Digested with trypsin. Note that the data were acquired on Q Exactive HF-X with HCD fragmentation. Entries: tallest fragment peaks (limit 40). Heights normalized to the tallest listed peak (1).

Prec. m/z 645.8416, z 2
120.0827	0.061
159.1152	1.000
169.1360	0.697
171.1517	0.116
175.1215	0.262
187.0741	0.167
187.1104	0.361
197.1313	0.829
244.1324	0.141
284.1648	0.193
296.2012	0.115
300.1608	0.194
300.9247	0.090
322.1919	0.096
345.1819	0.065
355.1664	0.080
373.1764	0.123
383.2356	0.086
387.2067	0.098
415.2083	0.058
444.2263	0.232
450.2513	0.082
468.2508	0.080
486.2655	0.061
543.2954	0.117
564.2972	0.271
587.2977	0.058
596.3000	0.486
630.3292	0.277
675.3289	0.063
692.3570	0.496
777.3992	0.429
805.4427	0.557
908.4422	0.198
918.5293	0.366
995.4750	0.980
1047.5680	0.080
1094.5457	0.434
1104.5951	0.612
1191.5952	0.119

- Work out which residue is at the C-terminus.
  Arginine (R)

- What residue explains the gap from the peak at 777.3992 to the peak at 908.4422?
  Difference 131.0430, in line with methionine (M) (residue mass 131.0405).

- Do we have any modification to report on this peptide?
  No, there is none to report.

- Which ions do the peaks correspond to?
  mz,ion
175.1215,y1 +R
387.2067,y3 +PD
444.2263,y4 +G
543.2954,y5 +V
630.3292,y6 +S
777.3992,y7 +F
908.4422,y8 +M
995.4750,y9 +S
1094.5457,y10 +V
1191.5952,y11 +P
596.3000,y11(2+)
197.1313,b2 +VP
296.2012,b3 +V
383.2356,b4 +S
587.2977,y11-H2O(2+)
169.1360,a2
159.1152,int VS-CO
187.1104,int VS
244.1324,int SVG
284.1648,int PVS
415.2083,int PVSM
120.0827,imm F

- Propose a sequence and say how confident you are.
  VPVSMFSVGPDR (99%)

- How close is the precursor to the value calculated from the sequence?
  +19.2 ppm, based on a calculated m/z of 645.8292.

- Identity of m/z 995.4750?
  What appears at m/z 995.4750 is y9, namely the last 9 residues (SMFSVGPDR), charge 1+.

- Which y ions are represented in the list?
  y1, y3, y4, y5, y6, y7, y8, y9, y10 and y11.